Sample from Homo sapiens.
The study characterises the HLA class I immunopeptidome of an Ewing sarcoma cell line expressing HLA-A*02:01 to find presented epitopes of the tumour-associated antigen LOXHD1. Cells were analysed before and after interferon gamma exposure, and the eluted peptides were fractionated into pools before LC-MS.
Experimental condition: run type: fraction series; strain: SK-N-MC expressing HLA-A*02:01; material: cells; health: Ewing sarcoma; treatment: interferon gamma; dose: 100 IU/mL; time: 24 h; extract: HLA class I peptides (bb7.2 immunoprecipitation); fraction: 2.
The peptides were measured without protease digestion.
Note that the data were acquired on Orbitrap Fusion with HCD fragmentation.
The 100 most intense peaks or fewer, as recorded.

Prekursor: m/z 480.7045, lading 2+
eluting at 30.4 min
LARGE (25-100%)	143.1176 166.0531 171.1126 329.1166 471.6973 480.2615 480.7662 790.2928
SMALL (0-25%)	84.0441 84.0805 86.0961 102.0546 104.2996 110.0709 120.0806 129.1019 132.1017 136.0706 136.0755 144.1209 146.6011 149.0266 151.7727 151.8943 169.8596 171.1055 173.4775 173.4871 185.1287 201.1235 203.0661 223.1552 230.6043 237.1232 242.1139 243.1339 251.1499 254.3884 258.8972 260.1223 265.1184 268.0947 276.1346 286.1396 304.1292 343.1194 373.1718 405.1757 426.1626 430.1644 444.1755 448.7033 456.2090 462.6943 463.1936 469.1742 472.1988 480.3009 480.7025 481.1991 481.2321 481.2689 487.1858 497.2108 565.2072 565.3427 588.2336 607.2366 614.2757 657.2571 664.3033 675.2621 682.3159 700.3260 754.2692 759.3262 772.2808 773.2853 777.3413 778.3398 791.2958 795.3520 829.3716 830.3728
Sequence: AVDSTGTYM[+15.9949]
Confidence in the match: 99%
Molecular formula: C39H61N9O17S; Monoisotopic mass: 959.3906 Da; Precursor error: +4.0 ppm; Share of listed intensity explained: 62%; Cleavages seen: 7 of 8; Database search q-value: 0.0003; Protein: WD repeat-containing protein 46 (WDR46, O15213); Location: 366-374; Protein's organism: Homo sapiens; Neutral mass: 959.394 Da
Matched peaks:
166.0531	y1
329.1166	y2
430.1644	y3
487.1858	y4
588.2336	y5
675.2621	y6
790.2928	y7
171.1126	b2
286.1396	b3
373.1718	b4
795.3520	b8
102.0546	y1-CH4SO
265.1184	y2-CH4SO
469.1742	y4-H2O
657.2571	y6-H2O
772.2808	y7-H2O
456.2090	b5-H2O
614.2757	b7-H2O
777.3413	b8-H2O
143.1176	a2
448.7033	parent-CH4SO++
471.6973	parent-H2O++
480.7025	parent++
203.0661	internal DS
242.1139	internal TGT-H2O
260.1223	internal TGT
136.0755	imm Y
144.1209	a2 iso1
472.1988	parent-H2O++ iso1
773.2853	y7-H2O iso1
778.3398	b8-H2O iso1
791.2958	y7 iso1